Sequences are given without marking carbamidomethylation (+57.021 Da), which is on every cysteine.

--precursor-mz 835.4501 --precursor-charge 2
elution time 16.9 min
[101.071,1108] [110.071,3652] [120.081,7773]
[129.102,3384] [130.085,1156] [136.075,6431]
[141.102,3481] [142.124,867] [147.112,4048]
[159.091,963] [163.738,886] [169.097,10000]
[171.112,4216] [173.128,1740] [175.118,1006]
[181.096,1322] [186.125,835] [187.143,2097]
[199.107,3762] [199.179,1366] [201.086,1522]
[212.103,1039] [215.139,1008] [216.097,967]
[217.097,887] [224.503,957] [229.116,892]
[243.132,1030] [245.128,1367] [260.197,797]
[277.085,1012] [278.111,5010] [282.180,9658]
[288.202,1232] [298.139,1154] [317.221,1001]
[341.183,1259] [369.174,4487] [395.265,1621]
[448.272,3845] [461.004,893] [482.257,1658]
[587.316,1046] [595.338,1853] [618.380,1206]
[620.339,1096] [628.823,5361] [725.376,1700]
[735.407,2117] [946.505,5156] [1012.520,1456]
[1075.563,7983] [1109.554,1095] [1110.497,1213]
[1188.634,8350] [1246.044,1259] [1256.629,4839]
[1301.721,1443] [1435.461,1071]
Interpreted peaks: 147.112 [y1 +K] | 260.197 [y2 +I] | 448.272 [y4 +ST] | 618.380 [y6 +AV] | 946.505 [y9 +AQE] | 1075.563 [y10 +E] | 1188.634 [y11 +I] | 1301.721 [y12 +I] | 735.407 [y14(2+) +PA] | 201.086 [b2 +AE] | 298.139 [b3 +P] | 369.174 [b4 +A] | 482.257 [b5 +I] | 595.338 [b6 +I] | 129.102 [y1-H2O] | 130.085 [y1-NH3] | 282.180 [int(PAI)] | 395.265 [int(PAII)] | 101.071 [immonium Q]
Leading candidate: AEPAIIEAQEAVSTIK
Est. probability: 99%
Chemical formula: C73H124N18O26
Calculated mass: 1668.8934 Da
Precursor mass error: -4.6 ppm
Explained intensity: 41%
Protein: Dynein heavy chain, cytoplasmic (dhcA, P34036)
Taxon: Dictyostelium discoideum
Neutral mass: 1668.886 Da

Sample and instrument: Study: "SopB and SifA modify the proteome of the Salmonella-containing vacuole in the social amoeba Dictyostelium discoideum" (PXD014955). The study covers Dictyostelium discoideum and Salmonella enterica subsp. enterica serovar Typhimurium str. 14028S. The sample: fraction: gel slice 2. For digestion, trypsin was used. Run on Q Exactive, fragmented with HCD.